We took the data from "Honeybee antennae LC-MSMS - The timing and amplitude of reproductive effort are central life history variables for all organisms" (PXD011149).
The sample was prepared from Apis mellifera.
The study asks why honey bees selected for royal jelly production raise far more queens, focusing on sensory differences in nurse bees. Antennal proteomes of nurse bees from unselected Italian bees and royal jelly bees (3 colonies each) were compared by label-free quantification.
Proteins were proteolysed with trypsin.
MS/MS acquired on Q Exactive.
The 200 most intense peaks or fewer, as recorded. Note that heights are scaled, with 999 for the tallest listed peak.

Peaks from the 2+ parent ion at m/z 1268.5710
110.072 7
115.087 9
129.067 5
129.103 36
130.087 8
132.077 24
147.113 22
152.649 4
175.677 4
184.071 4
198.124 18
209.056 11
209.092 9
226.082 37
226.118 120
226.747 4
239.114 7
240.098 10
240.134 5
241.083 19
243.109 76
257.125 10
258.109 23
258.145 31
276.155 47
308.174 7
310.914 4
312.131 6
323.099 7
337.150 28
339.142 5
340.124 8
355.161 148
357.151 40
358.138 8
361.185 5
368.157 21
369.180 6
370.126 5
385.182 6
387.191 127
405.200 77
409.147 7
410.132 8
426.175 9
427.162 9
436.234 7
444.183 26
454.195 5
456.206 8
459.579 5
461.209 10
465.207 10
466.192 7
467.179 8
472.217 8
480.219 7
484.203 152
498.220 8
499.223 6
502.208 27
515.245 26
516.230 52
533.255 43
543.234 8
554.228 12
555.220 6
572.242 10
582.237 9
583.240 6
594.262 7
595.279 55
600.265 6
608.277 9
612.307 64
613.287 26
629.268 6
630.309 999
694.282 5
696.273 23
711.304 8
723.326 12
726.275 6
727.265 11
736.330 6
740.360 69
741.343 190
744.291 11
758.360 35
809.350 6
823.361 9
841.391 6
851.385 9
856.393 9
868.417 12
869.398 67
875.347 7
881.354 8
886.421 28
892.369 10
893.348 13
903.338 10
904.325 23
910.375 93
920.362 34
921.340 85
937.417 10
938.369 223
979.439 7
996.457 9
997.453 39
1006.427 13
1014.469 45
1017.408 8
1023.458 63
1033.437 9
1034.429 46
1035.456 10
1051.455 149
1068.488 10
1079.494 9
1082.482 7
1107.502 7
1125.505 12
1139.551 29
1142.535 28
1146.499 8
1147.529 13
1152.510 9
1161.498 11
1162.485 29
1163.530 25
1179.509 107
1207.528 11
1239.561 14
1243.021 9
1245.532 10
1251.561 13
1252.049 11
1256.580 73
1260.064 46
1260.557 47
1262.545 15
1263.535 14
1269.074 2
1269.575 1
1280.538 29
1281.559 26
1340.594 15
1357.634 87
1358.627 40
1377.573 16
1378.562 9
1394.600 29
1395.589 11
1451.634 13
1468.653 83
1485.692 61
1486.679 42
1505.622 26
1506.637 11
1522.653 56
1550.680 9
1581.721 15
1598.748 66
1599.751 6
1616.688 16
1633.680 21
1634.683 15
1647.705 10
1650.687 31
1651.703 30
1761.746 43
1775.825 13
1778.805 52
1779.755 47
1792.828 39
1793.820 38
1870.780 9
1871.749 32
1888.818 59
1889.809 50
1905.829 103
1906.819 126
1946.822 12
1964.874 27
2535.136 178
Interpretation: NQNSQGDGHIQTNQQQQPQEEK, confident
Modifications: none
Mass error: -2.4 ppm
Matched intensity: 76%
Bond coverage: 20 of 21
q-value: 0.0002
Precursor neutral mass: 2535.127 Da
Order not fixed by the main ion series: N1-Q2
Labelled peaks:
- 147.113: y1
- 276.155: y2
- 405.200: y3
- 533.255: y4
- 630.309: y5
- 758.360: y6
- 886.421: y7
- 1014.469: y8
- 1142.535: y9
- 1256.580: y10
- 1357.634: y11
- 1485.692: y12
- 1598.748: y13
- 868.417: y14 2+
- 1792.828: y15
- 1964.874: y17
- 1147.529: y20 2+
- 243.109: b2
- 357.151: b3
- 444.183: b4
- 572.242: b5
- 629.268: b6
- 744.291: b7
- 938.369: b9
- 1051.455: b10
- 1179.509: b11
- 1280.538: b12
- 1394.600: b13
- 1522.653: b14
- 1778.805: b16
- 129.103: y1-H2O
- 130.087: y1-NH3
- 258.145: y2-H2O
- 387.191: y3-H2O
- 515.245: y4-H2O
- 516.230: y4-NH3
- 612.307: y5-H2O
- 613.287: y5-NH3
- 740.360: y6-H2O
- 741.343: y6-NH3
- 869.398: y7-NH3
- 996.457: y8-H2O
- 997.453: y8-NH3
- 1125.505: y9-NH3
- 1239.561: y10-NH3
- 1340.594: y11-NH3
- 1468.653: y12-NH3
- 1775.825: y15-NH3
- 226.082: b2-NH3
- 339.142: b3-H2O
- 340.124: b3-NH3
- 426.175: b4-H2O
- 427.162: b4-NH3
- 554.228: b5-H2O
- 555.220: b5-NH3
- 726.275: b7-H2O
- 727.265: b7-NH3
- 920.362: b9-H2O
- 921.340: b9-NH3
- 1033.437: b10-H2O
- 1034.429: b10-NH3
- 1161.498: b11-H2O
- 1162.485: b11-NH3
- 1262.545: b12-H2O
- 1377.573: b13-NH3
- 1505.622: b14-NH3
- 1633.680: b15-NH3
- 1761.746: b16-NH3
- 1888.818: b17-H2O
- 910.375: a9
- 1023.458: a10
- 1260.064: parent-NH3 2+
- 198.124: internal QP-CO
- 226.118: internal QP
- 240.098: internal QE-H2O
- 257.125: internal QQ
- 258.109: internal QE
- 337.150: internal PQE-H2O
- 355.161: internal PQE
- 358.138: internal QGDG
- 385.182: internal QQQ
- 472.217: internal QTNQ
- 484.203: internal PQEE
- 499.223: internal NQQQ
- 110.072: immonium H
- 1260.557: parent-NH3 2+ 13C
- 1358.627: y11 13C
- 1506.637: b14-NH3 13C
- 1599.751: y13 13C
- 1634.683: b15-NH3 13C
- 1793.820: y15 13C
- 1889.809: b17-H2O 13C